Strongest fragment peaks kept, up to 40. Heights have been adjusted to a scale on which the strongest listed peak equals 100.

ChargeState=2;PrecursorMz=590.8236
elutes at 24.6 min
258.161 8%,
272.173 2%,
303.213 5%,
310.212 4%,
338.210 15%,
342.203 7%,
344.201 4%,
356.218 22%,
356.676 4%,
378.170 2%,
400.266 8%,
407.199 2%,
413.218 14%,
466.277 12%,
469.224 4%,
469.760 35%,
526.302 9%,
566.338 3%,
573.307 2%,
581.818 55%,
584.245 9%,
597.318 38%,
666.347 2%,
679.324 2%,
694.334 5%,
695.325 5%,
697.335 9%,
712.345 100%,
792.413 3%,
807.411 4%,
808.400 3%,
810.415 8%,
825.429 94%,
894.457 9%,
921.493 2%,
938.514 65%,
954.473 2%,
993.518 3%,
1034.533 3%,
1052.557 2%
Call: ELLLDMYRK (0.99)
Mass error: +0.4 ppm | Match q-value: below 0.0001 | Source protein: Pyruvate dehydrogenase E1 component subunit alpha (pdhA, Q1D8Y8) | Protein positions: 24-32 | Protein's organism: Myxococcus xanthus | Order not fixed by the main ion series: none
Fragment annotation: 303.213: y2, 338.210: b3-H2O, 342.203: internal-LLD, 356.218: b3, 356.676: y5^2+, 413.218: y6^2+, 466.277: y3, 469.760: y7^2+, 526.302: y8^2+, 581.818: precursor-H2O^2+, 597.318: y4, 694.334: y5-H2O, 695.325: y5-NH3, 712.345: y5, 807.411: y6-H2O, 808.400: y6-NH3, 825.429: y6, 921.493: y7-NH3, 938.514: y7, 1034.533: b8

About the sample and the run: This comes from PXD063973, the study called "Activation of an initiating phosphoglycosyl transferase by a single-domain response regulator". Species sampled: Myxococcus xanthus DK 1622. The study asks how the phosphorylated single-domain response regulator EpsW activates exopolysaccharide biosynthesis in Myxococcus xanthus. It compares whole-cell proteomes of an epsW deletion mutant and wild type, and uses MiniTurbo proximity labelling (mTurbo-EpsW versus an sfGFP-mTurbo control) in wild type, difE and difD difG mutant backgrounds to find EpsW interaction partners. Sample conditions: strain: DK1622 background; material: cells. The enzyme used for digestion was trypsin. Instrument = Orbitrap Exploris 480; fragmentation = HCD.